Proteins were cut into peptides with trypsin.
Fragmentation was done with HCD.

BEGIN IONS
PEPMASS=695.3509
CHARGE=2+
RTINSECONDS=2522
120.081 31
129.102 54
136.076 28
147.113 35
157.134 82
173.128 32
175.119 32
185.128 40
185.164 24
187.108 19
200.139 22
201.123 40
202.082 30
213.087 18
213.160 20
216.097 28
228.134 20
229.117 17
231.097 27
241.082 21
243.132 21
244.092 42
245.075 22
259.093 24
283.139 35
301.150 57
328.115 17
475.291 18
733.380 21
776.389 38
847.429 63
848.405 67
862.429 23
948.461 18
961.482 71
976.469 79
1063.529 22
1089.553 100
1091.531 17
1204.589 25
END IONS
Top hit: NSVLEASNEASLR [very strong]
Modifications: none
Mass error: -1.7 ppm
Bonds covered: 6 of 12
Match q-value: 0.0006
Precursor neutral mass: 1388.687 Da
Order not shown by the fragments: N1-S2, S7-L12
Annotation: y1 (175.12) | b2 (202.08) | b3-H2O (283.14) | b3 (301.15) | y7 (776.39) | y8 (847.43) | y9 (976.47) | y10 (1089.55)